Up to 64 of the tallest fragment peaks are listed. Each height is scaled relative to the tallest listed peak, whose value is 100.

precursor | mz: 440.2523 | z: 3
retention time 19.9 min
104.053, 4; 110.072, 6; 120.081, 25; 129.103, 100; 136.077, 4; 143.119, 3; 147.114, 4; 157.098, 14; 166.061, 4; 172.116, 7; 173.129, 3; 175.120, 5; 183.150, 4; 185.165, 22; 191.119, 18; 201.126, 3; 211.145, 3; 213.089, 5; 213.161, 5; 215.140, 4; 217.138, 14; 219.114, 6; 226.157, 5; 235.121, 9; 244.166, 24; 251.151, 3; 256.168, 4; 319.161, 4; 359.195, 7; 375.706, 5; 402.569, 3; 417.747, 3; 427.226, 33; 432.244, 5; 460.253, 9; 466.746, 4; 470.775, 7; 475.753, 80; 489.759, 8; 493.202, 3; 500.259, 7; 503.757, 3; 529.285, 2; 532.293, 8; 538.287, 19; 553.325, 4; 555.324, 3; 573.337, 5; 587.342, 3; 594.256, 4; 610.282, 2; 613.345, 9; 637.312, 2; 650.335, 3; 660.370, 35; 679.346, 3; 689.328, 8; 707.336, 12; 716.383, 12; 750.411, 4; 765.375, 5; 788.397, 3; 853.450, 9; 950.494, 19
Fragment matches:
129.10: a(2)
475.75: y(8)++
427.23: y(7)++
244.17: y(2)
185.17: internal-VL-CO
950.49: y(8)
157.10: b(2)
707.34: internal-PHEETL
716.38: y(6)
235.12: internal-PH
853.45: y(7)
532.29: y(9)++
110.07: imm(H)
226.16: y(2)-H2O
213.16: internal-VL
147.11: y(1)
594.26: internal-PHEET
466.75: y(8)-H2O++
256.17: b(3)
183.15: internal-LP-CO
215.14: internal-TL
211.15: internal-LP
493.20: internal-PHEE
587.34: y(5)
529.29: b(10)-H2O++
Candidate: GVVLPHEETLPK
Match confidence: 0.99
Modifications: none; Molecular formula: C60H99N15O18; Matched intensity: 59%; Cleavages seen: 8 of 11; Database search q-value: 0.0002; Protein: Uncharacterized conserved protein, DUF1015 family (SAMN02745219_02445, A0A1M6IWM8); Residues: 120-131; Neutral mass: 1317.735 Da; Order not shown by the fragments: G1-V2, E8-L10

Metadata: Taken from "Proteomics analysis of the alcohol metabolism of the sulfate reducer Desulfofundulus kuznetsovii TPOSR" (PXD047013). This one is from Desulfofundulus sp. TPOSR. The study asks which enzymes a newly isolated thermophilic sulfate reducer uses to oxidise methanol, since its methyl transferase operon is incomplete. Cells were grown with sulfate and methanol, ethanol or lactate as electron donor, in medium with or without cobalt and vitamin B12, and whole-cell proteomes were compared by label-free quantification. The sample was digested using trypsin. Instrument = Orbitrap Exploris 480; fragmentation = HCD.